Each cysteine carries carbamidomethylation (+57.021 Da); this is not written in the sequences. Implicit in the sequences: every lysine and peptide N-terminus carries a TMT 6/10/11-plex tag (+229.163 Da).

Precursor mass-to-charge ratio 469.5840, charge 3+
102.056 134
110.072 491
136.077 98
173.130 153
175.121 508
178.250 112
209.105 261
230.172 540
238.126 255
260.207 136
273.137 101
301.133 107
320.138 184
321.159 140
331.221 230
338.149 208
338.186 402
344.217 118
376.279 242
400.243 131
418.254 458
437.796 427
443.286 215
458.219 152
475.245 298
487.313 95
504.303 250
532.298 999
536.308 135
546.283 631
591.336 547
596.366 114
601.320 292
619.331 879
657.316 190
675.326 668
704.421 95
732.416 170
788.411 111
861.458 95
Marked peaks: 102.056 -> E immonium, 110.072 -> H immonium, 136.077 -> Y immonium, 175.121 -> y1, 209.105 -> internal AH, 230.172 -> intact tag, 238.126 -> y3^2, 273.137 -> internal HY-CO, 301.133 -> internal HY, 320.138 -> internal EAH-H2O, 321.159 -> y2-NH3, 331.221 -> b1, 338.149 -> internal EAH, 338.186 -> y2, 400.243 -> b2-H2O, 418.254 -> b2, 458.219 -> y3-NH3, 475.245 -> y3, 504.303 -> a3, 532.298 -> b3, 546.283 -> y4, 591.336 -> a4, 601.320 -> b4-H2O, 619.331 -> b4, 657.316 -> y5-H2O, 675.326 -> y5, 704.421 -> a5, 732.416 -> b5, 788.411 -> y6, 861.458 -> b6
Peptide: TSNSLEAHYR
Match confidence: confident
Modifications: only the fixed ones
Chemical formula: C57[13C]4H96N17[15N]O20
Share of listed intensity explained: 85%
Cleavages seen: 9 of 9
Protein's organism: Desulfitobacterium hafniense
Measured neutral mass: 1405.730 Da

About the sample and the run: The origin of the sample is Desulfitobacterium hafniense DCB-2. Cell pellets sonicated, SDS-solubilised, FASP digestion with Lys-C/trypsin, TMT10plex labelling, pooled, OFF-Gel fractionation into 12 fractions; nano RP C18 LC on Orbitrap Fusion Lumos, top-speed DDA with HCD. The sample: strain: DCB-2; material: cells; extract: OFF-Gel peptide fraction; fraction: 12. Enzymatic digestion was performed using trypsin. MS2 spectra: HCD, acquired on Orbitrap Fusion Lumos.